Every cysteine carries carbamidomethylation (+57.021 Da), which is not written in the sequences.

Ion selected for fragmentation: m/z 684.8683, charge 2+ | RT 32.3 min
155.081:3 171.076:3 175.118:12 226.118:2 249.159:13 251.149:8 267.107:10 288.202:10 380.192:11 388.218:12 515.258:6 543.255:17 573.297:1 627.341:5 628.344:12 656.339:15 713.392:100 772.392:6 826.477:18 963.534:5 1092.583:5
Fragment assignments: 175.118 (y_1); 249.159 (a_2); 251.149 (int HL); 267.107 (int EH); 288.202 (y_2); 380.192 (int IEH); 515.258 (a_4); 543.255 (b_4); 628.344 (a_5); 656.339 (b_5); 713.392 (y_7); 826.477 (y_8); 963.534 (y_9); 1092.583 (y_10)
Candidate: YIEHLPAAGEIR 0.99
Mods: none
Molecular formula: C62H97N17O18
Calculated mass: 1367.7197 Da
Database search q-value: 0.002

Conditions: Experimental condition: organism: Homo sapiens; material: dental calculus (ancient). The digestion used trypsin. The instrument in this experiment was Q Exactive HF.